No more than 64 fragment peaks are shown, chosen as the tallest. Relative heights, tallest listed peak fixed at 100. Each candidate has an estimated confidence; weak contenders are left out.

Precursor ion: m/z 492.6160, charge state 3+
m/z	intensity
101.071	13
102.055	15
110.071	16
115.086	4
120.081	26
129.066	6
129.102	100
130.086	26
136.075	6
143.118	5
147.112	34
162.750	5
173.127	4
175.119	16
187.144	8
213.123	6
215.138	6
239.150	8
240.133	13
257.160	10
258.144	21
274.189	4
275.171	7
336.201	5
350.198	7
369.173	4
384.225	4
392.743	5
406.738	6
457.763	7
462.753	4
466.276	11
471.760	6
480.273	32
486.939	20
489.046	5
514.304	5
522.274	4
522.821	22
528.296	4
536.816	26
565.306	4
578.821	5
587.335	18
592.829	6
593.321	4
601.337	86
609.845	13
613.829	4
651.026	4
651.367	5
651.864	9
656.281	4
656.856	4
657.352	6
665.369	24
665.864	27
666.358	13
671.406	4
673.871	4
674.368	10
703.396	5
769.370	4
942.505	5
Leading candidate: KRREELFIEQK (firm)
Chemical formula: C65H110N20O19 | Precursor mass error: +0.4 ppm | Share of listed intensity explained: 64% | Bonds covered: 7 of 10 | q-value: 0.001
Assigned peaks: 101.071 Q immonium, 102.055 E immonium, 120.081 F immonium, 129.102 y1-H2O, 130.086 y1-NH3, 147.112 y1, 257.160 y2-H2O, 258.144 y2-NH3, 275.171 y2, 350.198 b5 2+, 406.738 b6 2+, 471.760 b7-NH3 2+, 480.273 b7 2+, 486.939 p-NH3 3+, 536.816 b8 2+, 592.829 b9-NH3 2+, 601.337 b9 2+, 656.856 b10-NH3 2+, 657.352 b10-NH3 2+ 13C, 665.369 b10 2+, 665.864 y10-NH3 2+, 674.368 y10 2+, 942.505 b7-NH3

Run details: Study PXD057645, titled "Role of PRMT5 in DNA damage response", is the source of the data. Taxon: Homo sapiens. The proteins were cleaved with trypsin. MS/MS on Orbitrap Exploris 240, fragmentation by HCD.